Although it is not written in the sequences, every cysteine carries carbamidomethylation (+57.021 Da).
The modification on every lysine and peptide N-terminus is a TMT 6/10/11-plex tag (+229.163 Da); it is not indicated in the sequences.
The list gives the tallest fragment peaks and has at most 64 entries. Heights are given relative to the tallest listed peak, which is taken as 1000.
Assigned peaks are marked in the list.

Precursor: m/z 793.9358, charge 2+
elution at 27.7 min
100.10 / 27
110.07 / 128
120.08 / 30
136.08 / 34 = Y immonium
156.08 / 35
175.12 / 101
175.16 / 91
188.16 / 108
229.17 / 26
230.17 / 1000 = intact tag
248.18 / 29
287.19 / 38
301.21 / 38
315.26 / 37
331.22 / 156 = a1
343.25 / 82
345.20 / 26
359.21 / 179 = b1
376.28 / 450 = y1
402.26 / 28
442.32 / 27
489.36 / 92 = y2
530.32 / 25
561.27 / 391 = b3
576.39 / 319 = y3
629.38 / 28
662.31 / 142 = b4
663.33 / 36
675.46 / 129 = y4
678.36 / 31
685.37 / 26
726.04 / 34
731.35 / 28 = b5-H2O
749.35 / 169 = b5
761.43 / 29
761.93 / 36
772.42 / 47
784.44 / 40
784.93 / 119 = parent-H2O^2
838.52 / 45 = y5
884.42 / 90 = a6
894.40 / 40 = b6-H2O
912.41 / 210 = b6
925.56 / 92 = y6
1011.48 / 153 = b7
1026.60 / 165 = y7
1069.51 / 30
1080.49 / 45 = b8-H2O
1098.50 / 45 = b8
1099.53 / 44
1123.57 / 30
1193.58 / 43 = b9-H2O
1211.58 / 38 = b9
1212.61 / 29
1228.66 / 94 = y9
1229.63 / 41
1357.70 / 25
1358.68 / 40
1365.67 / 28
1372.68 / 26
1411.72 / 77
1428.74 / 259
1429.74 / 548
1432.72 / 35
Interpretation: ESDTSYVSLK
Probability correct: 99%
Alternatives: nothing close
Formula: C64[13C]8H117N13[15N]2O24
Precursor mass error: -2.2 ppm
Bonds covered: 8 of 9
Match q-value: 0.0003
Protein's organism: Homo sapiens
Neutral mass: 1585.857 Da

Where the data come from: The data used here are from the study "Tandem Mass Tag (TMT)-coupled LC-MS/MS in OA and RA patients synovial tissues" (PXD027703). The origin of the sample is Homo sapiens. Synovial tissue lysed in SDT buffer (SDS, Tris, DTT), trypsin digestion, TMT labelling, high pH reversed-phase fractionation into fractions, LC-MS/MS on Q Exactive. The sample: run type: fraction series; material: synovial tissue; mixed groups: rheumatoid arthritis pools and osteoarthritis pools; extract: high pH reversed-phase peptide fraction. Digestion was done with trypsin. Tandem mass spectra were obtained on Q Exactive by means of HCD fragmentation.